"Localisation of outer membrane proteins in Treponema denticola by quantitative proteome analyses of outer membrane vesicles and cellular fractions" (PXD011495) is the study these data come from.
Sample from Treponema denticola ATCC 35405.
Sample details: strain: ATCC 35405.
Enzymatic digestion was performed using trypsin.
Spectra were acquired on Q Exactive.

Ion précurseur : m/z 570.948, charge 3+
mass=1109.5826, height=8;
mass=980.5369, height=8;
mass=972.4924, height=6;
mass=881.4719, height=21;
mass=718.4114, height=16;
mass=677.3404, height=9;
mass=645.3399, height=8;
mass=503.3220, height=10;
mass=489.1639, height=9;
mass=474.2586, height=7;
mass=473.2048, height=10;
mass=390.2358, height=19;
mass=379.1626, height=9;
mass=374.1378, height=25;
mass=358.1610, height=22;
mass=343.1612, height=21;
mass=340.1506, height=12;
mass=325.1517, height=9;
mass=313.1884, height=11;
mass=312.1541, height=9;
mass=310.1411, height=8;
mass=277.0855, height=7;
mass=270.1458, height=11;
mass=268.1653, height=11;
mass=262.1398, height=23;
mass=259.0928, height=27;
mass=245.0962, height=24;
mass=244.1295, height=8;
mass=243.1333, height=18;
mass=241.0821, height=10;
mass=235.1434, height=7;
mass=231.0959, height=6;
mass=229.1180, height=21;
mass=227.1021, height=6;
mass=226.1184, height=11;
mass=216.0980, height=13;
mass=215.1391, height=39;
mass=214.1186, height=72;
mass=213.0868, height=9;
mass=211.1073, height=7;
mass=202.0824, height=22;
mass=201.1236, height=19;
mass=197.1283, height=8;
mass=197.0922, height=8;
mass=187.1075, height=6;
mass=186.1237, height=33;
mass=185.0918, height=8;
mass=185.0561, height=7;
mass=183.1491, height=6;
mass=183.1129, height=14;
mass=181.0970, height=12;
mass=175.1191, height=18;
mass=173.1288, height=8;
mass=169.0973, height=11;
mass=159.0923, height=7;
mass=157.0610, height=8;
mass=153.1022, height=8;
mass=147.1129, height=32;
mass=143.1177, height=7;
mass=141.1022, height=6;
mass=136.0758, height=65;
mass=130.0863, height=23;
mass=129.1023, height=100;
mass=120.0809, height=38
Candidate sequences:
1. IEDPM(ox)EVYSQIKDK | 99%
Modifications: oxidation on M5
Cleavages seen: 10 of 13
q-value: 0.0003
Precursor neutral mass: 1709.822 Da
Residues the ladder does not order: I1-E2, P4-M5, S9-Q10
Fragment assignments: 147.1129: y1 +K; 262.1398: y2 +D; 390.2358: y3 +K; 503.3220: y4 +I; 718.4114: y6 +SQ; 881.4719: y7 +Y; 980.5369: y8 +V; 1109.5826: y9 +E; 677.3404: y11++ +PM(ox); 243.1333: b2 +IE; 358.1610: b3 +D; 129.1023: y1-H2O; 130.0863: y1-NH3; 244.1295: y2-H2O; 187.1075: y3-NH3++; 645.3399: y11-CH4SO++; 340.1506: b3-H2O; 215.1391: a2; 374.1378: int(PM(ox)E); 379.1626: int(YSQ); 473.2048: int(PM(ox)EV); 489.1639: int(EDPM(ox)); 136.0758: immonium Y